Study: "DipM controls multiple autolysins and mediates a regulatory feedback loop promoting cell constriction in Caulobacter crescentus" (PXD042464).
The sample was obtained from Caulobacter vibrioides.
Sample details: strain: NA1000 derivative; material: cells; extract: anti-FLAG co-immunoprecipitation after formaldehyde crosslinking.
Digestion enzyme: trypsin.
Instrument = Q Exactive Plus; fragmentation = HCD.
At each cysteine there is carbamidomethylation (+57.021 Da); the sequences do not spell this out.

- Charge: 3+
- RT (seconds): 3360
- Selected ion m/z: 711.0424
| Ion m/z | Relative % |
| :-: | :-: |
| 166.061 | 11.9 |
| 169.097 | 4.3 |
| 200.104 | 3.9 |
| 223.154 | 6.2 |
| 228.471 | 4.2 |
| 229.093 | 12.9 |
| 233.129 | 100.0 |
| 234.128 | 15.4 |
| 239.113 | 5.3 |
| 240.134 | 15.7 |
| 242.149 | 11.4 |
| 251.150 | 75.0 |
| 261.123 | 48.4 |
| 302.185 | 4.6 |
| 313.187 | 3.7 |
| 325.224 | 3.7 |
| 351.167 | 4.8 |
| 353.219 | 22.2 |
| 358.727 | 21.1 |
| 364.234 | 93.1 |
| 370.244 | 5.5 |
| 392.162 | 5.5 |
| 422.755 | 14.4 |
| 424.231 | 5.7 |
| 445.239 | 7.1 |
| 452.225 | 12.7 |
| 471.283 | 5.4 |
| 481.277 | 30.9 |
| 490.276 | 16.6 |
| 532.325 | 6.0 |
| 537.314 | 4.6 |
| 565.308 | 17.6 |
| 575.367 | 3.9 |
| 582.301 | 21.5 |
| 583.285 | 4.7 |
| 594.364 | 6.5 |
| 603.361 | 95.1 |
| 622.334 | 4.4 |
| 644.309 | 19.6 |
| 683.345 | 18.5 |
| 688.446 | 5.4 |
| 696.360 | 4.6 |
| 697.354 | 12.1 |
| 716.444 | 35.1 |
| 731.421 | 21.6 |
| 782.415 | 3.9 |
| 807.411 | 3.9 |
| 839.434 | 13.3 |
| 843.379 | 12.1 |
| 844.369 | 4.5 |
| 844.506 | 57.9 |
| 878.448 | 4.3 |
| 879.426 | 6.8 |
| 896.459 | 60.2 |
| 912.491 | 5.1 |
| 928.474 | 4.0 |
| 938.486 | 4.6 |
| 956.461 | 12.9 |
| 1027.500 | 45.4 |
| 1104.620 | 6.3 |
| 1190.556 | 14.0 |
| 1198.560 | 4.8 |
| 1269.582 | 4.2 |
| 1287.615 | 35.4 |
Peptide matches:
  IHIPAALQPYMGGVTHIGGQA: confident, 99%
Modifications: none | Precursor error: +0.4 ppm | Cleavages seen: 14 of 20 | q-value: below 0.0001 | Protein: Serine--tRNA ligase (serS, B8GX53) | Species: Caulobacter vibrioides | Neutral mass: 2130.105 Da
Annotation:
445.239 → y_5
582.301 → y_6 +H
683.345 → y_7 +T
782.415 → y_8 +V
839.434 → y_9 +G
896.459 → y_10 +G
1027.500 → y_11 +M
1190.556 → y_12 +Y
1287.615 → y_13 +P
644.309 → y_13^2+
251.150 → b_2 +IH
364.234 → b_3 +I
532.325 → b_5 +PA
603.361 → b_6 +A
302.185 → b_6^2+
716.444 → b_7 +L
358.727 → b_7^2+
844.506 → b_8 +Q
422.755 → b_8^2+
471.283 → b_9^2+ +P
1104.620 → b_10 +Y
200.104 → y_2-H2O
878.448 → y_10-H2O
879.426 → y_10-NH3
223.154 → a_2
575.367 → a_6
688.446 → a_7
169.097 → int PA
233.129 → int PY-CO
239.113 → int TH
240.134 → int PAA
242.149 → int LQ
261.123 → int PY
313.187 → int ALQ
353.219 → int IPAA
392.162 → int PYM
481.277 → int PAALQ